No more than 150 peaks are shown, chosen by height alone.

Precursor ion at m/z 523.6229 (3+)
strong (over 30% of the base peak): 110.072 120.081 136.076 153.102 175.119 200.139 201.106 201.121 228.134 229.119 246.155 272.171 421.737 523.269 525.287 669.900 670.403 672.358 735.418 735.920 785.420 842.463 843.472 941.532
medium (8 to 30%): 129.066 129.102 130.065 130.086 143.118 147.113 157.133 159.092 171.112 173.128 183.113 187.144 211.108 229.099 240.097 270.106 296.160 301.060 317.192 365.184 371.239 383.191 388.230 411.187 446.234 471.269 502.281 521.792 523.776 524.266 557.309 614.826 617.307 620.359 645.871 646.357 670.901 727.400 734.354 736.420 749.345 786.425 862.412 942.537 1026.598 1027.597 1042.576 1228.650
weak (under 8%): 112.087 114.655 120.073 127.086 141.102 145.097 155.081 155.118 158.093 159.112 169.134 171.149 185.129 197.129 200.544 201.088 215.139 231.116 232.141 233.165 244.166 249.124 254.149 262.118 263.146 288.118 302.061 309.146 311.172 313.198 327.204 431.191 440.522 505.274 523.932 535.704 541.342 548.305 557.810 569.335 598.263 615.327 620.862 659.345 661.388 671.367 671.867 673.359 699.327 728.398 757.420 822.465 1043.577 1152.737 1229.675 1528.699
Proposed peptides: {"INLDATVGLFHAAAR": 0.99}
Formula: C70H113N21O20 | Precursor mass error: -0.1 ppm | Backbone bonds with an ion: 12 of 14 | Source protein: NAD-dependent epimerase/dehydratase (Pden_5023, A1BC39) | Location: 92-106 | Organism: Paracoccus denitrificans | Observed mass: 1567.847 Da | Order taken from the database: I1-N2, G8-L9
Labelled peaks: Imm-F at 120.08, y8 at 842.46, b2 at 228.13, y6 at 672.36, y1 at 175.12, y8+i at 843.47, y8(2+) at 421.74, a2 at 200.14, y5 at 525.29, Imm-H at 110.07, y9 at 941.53, y2 at 246.16, y11(2+) at 557.31, y12 at 1228.65, y4 at 388.23, y10 at 1042.58, int DAT-H2O at 270.11, b2-NH3 at 211.11, y12(2+) at 614.83, y9(2+) at 471.27, y10(2+) at 521.79, y9+i at 942.54, b7 at 727.40, y3 at 317.19, int DAT at 288.12, b7+i at 728.40, y5(2+) at 263.15, y1-NH3 at 158.09, y10+i at 1043.58, y6+i at 673.36, y13(2+) at 671.37, y13(2+)+i at 671.87, y12(2+)+i at 615.33, y11(2+)+i at 557.81, Imm-R-NH3 at 112.09, y11-H2O(2+) at 548.31

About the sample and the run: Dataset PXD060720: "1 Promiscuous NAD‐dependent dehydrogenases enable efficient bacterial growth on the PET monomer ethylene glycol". Sample species: Paracoccus denitrificans SD1. Sample details: material: cells. Proteins were subjected to digestion with trypsin. The peptide ions were fragmented by HCD; the mass spectrometer was Orbitrap Exploris 480.